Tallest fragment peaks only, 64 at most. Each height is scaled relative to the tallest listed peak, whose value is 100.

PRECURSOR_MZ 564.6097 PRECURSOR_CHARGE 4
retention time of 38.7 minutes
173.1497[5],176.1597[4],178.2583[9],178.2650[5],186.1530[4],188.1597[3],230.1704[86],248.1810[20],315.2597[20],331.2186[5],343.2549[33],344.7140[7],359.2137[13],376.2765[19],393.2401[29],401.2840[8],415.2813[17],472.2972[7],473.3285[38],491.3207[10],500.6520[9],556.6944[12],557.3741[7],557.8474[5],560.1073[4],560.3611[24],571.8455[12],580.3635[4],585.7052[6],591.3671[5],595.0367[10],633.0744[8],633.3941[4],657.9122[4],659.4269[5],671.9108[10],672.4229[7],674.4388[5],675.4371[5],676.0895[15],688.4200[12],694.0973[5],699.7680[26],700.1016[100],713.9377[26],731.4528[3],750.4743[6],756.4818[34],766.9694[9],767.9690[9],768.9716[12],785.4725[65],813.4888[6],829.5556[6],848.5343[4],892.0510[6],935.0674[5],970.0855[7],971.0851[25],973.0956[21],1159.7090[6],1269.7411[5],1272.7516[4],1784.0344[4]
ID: [TMT6plex]-EIK[TMT6plex]PSEK[TMT6plex]PVSPK[TMT6plex]
Confidence: confident, 99%
Modifications: a TMT 6/10/11-plex tag on the N-terminus, a TMT 6/10/11-plex tag on K3, a TMT 6/10/11-plex tag on K7 and a TMT 6/10/11-plex tag on K12
Chemical formula: C92[13C]16H183N19[15N]4O27
Calculated mass: 2254.4072 Da
Intensity explained: 38%
Species: Cricetulus griseus
Observed mass: 2254.410 Da
Residues whose order the peaks leave open: P4-E6
Peak labels:
m/z 230.1704: intact tag
m/z 473.3285: y2
m/z 756.4818: y5
m/z 713.9377: y9^2
m/z 560.3611: y3
m/z 376.2765: y1
m/z 415.2813: b3^2
m/z 359.2137: b1
m/z 571.8455: b6^2
m/z 595.0367: b10^3
m/z 500.6520: b7^3
m/z 633.0744: y11^3
m/z 557.3741: y6^2
m/z 472.2972: b2
m/z 750.4743: b7^2
m/z 829.5556: b3
m/z 892.0510: b10^2
m/z 659.4269: y4
m/z 331.2186: a1
m/z 848.5343: b9^2
m/z 560.1073: precursor-18^4

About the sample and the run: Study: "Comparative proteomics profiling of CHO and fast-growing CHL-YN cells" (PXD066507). The biological source of the sample is Cricetulus griseus. Recorded for this sample: tmt channels: CHO-K1-IgG cells, CHL-YN-IgG cells, lung tissue (triplicates); fraction: 12. The digesting enzyme was trypsin. MS2 spectra: HCD, acquired on Orbitrap Fusion Lumos.